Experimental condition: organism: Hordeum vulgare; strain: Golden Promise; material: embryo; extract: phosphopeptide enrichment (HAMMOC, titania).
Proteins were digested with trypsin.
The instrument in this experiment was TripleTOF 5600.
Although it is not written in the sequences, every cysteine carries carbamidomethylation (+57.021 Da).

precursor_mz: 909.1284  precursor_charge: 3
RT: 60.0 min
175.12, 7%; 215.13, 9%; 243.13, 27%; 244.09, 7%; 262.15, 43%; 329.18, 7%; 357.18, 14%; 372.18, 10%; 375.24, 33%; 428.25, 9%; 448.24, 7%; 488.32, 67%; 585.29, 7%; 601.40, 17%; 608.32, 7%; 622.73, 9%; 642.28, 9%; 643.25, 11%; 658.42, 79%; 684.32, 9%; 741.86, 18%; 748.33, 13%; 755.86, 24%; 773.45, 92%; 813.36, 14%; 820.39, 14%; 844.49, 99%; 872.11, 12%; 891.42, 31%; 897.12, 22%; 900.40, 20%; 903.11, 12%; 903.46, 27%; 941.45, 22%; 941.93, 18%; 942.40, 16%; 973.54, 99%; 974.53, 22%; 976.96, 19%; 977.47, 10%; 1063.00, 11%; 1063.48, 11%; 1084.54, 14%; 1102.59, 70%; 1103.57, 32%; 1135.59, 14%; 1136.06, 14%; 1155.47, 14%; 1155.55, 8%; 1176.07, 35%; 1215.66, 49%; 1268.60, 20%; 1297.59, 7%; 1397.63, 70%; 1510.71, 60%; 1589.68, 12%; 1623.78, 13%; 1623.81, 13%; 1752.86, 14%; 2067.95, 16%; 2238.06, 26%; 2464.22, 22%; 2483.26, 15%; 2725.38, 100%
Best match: IENVEGLNHFDEILEEADGIILSR (prob. 99%)
Calculated mass: 2724.3606 Da
Share of listed intensity explained: 76%
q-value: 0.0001
Observed mass: 2724.363 Da
Order not shown by the fragments: I1-E2, G6-D11
Fragment matches:
precursor 2725.38
y8 844.49
y9 973.54
y7 773.45
y6 658.42
b12 1397.63
y10 1102.59
y4 488.32
b13 1510.71
y11 1215.66
y2 262.15
b21^2 1176.07
y3 375.24
b2 243.13
precursor-NH3^3 903.46
b20 2238.06
b13^2 755.86
b16^2 941.45
b22 2464.22
b11 1268.60
b17^2 976.96
y5 601.40
b18 2067.95
y22 2483.26
b15 1752.86
b3 357.18
y20^2 1135.59
b14 1623.81
precursor-H2O^3 903.11
b19^2 1063.00
internal LEE 372.18
y17-NH3^2 977.47
y1 175.12
internal EN 244.09
a3 329.18
b5 585.29
y11^2 608.32